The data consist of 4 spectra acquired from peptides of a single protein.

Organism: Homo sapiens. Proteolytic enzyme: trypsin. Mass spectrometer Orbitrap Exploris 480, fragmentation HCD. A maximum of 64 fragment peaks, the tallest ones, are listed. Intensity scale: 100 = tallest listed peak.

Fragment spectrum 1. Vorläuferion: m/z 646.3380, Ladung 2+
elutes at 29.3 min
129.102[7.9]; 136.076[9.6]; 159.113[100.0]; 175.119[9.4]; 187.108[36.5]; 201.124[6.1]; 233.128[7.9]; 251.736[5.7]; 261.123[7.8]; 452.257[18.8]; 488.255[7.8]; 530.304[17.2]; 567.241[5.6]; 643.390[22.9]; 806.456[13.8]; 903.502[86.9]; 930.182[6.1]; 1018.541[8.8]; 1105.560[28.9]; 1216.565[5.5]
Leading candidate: SVSDPYIQVQR (secure, 99%)
Peak annotations:
129.102[7.9] (?); 136.076[9.6] (imm Y); 159.113[100.0] (a2); 175.119[9.4] (y1); 187.108[36.5] (b2); 201.124[6.1] (?); 233.128[7.9] (internal PY-CO); 251.736[5.7] (?); 261.123[7.8] (internal PY); 452.257[18.8] (y7++); 488.255[7.8] (?); 530.304[17.2] (y4); 567.241[5.6] (?); 643.390[22.9] (y5); 806.456[13.8] (y6); 903.502[86.9] (y7); 930.182[6.1] (?); 1018.541[8.8] (y8); 1105.560[28.9] (y9); 1216.565[5.5] (?)

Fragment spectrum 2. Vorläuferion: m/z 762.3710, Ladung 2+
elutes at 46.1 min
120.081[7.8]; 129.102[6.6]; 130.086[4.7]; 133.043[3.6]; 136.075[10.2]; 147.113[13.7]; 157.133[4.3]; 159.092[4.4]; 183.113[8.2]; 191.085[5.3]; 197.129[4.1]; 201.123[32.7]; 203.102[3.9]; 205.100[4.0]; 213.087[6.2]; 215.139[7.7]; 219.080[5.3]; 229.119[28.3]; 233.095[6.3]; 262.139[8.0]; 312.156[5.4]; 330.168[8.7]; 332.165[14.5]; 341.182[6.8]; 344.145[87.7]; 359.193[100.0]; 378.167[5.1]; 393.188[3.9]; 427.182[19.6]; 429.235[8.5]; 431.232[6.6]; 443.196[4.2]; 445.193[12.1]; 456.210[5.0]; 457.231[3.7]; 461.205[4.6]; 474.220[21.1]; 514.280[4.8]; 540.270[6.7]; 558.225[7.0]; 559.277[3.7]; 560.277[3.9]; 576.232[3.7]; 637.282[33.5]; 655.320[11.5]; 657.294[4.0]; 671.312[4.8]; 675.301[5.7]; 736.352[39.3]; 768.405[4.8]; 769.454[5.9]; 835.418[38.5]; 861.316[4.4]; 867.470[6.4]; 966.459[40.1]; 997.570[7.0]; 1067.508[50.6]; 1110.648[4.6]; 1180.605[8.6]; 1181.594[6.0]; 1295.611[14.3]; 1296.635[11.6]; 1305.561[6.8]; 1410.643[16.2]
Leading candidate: IDDLTMVVYDPDK (secure, 99%)
Peak annotations:
120.081[7.8] (?); 129.102[6.6] (y1-H2O); 130.086[4.7] (y1-NH3); 133.043[3.6] (?); 136.075[10.2] (imm Y); 147.113[13.7] (y1); 157.133[4.3] (?); 159.092[4.4] (?); 183.113[8.2] (?); 191.085[5.3] (?); 197.129[4.1] (internal LT-H2O); 201.123[32.7] (a2); 203.102[3.9] (?); 205.100[4.0] (internal TM-CO); 213.087[6.2] (internal DP); 215.139[7.7] (internal LT); 219.080[5.3] (?); 229.119[28.3] (b2); 233.095[6.3] (internal TM); 262.139[8.0] (y2); 312.156[5.4] (internal DLT-H2O); 330.168[8.7] (internal DLT); 332.165[14.5] (internal TMV); 341.182[6.8] (y3-H2O); 344.145[87.7] (b3); 359.193[100.0] (y3); 378.167[5.1] (internal VYD); 393.188[3.9] (?); 427.182[19.6] (?); 429.235[8.5] (a4); 431.232[6.6] (internal TMVV); 443.196[4.2] (?); 445.193[12.1] (internal DDLT); 456.210[5.0] (y4-H2O); 457.231[3.7] (b4); 461.205[4.6] (internal DLTM); 474.220[21.1] (y4); 514.280[4.8] (?); 540.270[6.7] (b5-H2O); 558.225[7.0] (?); 559.277[3.7] (?); 560.277[3.9] (?); 576.232[3.7] (?); 637.282[33.5] (y5); 655.320[11.5] (?); 657.294[4.0] (?); 671.312[4.8] (b6-H2O); 675.301[5.7] (?); 736.352[39.3] (y6); 768.405[4.8] (?); 769.454[5.9] (?); 835.418[38.5] (y7); 861.316[4.4] (?); 867.470[6.4] (?); 966.459[40.1] (y8); 997.570[7.0] (?); 1067.508[50.6] (y9); 1110.648[4.6] (?); 1180.605[8.6] (?); 1181.594[6.0] (?); 1295.611[14.3] (y11); 1296.635[11.6] (?); 1305.561[6.8] (?); 1410.643[16.2] (y12)

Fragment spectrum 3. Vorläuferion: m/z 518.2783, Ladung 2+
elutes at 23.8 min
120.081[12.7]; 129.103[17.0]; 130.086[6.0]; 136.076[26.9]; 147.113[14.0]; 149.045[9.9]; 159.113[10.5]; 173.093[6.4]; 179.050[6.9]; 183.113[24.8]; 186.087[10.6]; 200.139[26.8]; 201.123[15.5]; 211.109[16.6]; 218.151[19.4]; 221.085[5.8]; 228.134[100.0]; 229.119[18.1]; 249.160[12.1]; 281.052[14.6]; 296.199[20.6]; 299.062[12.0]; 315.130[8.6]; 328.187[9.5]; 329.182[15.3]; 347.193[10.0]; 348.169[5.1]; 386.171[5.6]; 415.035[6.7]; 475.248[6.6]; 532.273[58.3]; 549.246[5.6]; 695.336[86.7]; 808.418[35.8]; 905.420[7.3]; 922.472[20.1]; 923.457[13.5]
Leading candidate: LNIYGQEAK (secure, 99%)
Peak annotations:
120.081[12.7] (?); 129.103[17.0] (y1-H2O); 130.086[6.0] (y1-NH3); 136.076[26.9] (imm Y); 147.113[14.0] (y1); 149.045[9.9] (?); 159.113[10.5] (?); 173.093[6.4] (?); 179.050[6.9] (?); 183.113[24.8] (?); 186.087[10.6] (internal GQ); 200.139[26.8] (a2); 201.123[15.5] (y2-NH3); 211.109[16.6] (b2-NH3); 218.151[19.4] (y2); 221.085[5.8] (?); 228.134[100.0] (b2); 229.119[18.1] (?); 249.160[12.1] (?); 281.052[14.6] (?); 296.199[20.6] (?); 299.062[12.0] (?); 315.130[8.6] (internal GQE); 328.187[9.5] (?); 329.182[15.3] (y3-H2O); 347.193[10.0] (y3); 348.169[5.1] (y6++); 386.171[5.6] (?); 415.035[6.7] (?); 475.248[6.6] (y4); 532.273[58.3] (y5); 549.246[5.6] (?); 695.336[86.7] (y6); 808.418[35.8] (y7); 905.420[7.3] (?); 922.472[20.1] (y8); 923.457[13.5] (?)

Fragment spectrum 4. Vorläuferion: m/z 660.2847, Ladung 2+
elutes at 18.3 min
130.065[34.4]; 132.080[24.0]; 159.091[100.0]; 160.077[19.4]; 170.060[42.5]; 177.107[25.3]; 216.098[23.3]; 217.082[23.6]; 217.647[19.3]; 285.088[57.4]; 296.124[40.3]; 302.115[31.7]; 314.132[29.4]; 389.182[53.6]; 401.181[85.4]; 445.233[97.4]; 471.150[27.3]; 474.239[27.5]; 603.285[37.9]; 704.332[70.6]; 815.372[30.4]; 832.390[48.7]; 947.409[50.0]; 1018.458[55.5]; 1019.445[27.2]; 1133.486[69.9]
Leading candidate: WDADQTEANNR (secure, 99%)
Peak annotations:
130.065[34.4] (?); 132.080[24.0] (?); 159.091[100.0] (imm W); 160.077[19.4] (?); 170.060[42.5] (?); 177.107[25.3] (?); 216.098[23.3] (?); 217.082[23.6] (?); 217.647[19.3] (?); 285.088[57.4] (?); 296.124[40.3] (?); 302.115[31.7] (b2); 314.132[29.4] (?); 389.182[53.6] (?); 401.181[85.4] (?); 445.233[97.4] (?); 471.150[27.3] (?); 474.239[27.5] (y4); 603.285[37.9] (y5); 704.332[70.6] (y6); 815.372[30.4] (y7-NH3); 832.390[48.7] (y7); 947.409[50.0] (y8); 1018.458[55.5] (y9); 1019.445[27.2] (?); 1133.486[69.9] (y10)

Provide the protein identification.
Cadherin-related family member 2 (CDHR2, Q9BYE9).

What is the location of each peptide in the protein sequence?
SVSDPYIQVQR (98-108), LNIYGQEAK (326-334), IDDLTMVVYDPDK (386-398), WDADQTEANNR (719-729).

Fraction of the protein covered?
3% coverage, from 44 of 1310 residues.